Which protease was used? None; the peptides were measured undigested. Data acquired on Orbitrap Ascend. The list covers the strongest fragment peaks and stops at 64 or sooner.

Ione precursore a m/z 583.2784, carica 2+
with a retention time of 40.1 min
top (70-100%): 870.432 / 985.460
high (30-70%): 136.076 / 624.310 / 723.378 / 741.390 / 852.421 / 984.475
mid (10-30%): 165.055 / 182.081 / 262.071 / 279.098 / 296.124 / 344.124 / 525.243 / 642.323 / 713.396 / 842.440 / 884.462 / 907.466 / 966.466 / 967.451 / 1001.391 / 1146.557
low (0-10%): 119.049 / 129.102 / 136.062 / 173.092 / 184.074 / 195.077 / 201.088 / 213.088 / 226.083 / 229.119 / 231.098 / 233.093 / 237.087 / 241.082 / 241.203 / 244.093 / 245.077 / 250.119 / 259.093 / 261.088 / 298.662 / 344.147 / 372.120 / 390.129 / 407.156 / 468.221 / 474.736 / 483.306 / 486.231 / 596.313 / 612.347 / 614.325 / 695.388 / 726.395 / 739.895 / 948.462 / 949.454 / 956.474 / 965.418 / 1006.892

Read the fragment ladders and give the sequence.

Taking the precursor at m/z 583.2784 with its charge of 2+, we get a neutral mass of 1164.542 Da.

y ladder, read from the C-terminal end, beginning with water plus a proton (19.018):
y1 182.081: +163.063 = Y
y2 296.124: +114.043 = N
y(n) 907.466: +611.342 = an unread stretch
The gap from the last y ion to the whole peptide (MH+) is 258.08, which corresponds to possibly E + E

Start at 1.007 (a proton) and follow the b series from the N-terminus:
b2 259.093: +258.086 = possibly E + E
b4 486.231: +227.138 = a gap that may be A + R, or L/I + N, or Q + V (this step gives no order)
b(n) 642.323: +156.092 = a gap that may be R, or G + V (this step gives no order)
b(n) 741.390: +99.067 = V
b(n) 870.432: +129.042 = E
b(n) 984.475: +114.043 = N
Subtract the last b ion from the whole peptide (MH+, less water): 163.06 = Y

These singly charged ions give only part of the sequence: {258.086}{227.138}{156.092}VENY.

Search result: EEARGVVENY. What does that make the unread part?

EE accounts for the 258.086 gap (calc. 258.085).
AR accounts for the 227.138 gap (calc. 227.138).
GV accounts for the 156.092 gap (calc. 156.090).
Whole peptide: calculated 1164.541 Da, measured 1164.542.

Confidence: almost certain
Annotated peaks:
mz,ion
136.076,immonium Y
173.092,int(EA-28)
182.081,y1
201.088,int(EA)
226.083,int(EN-18)
229.119,int(VE)
231.098,a2
241.082,b2-18
244.093,int(EN)
259.093,b2
279.098,y2-17
296.124,y2
407.156,y3-18
468.221,b4-18
486.231,b4
525.243,b5-18
614.325,a6
624.310,b6-18
642.323,b6
713.396,a7
723.378,b7-18
741.390,b7
842.440,a8
852.421,b8-18
870.432,b8
907.466,y8
956.474,a9
966.466,b9-18
967.451,b9-17
984.475,b9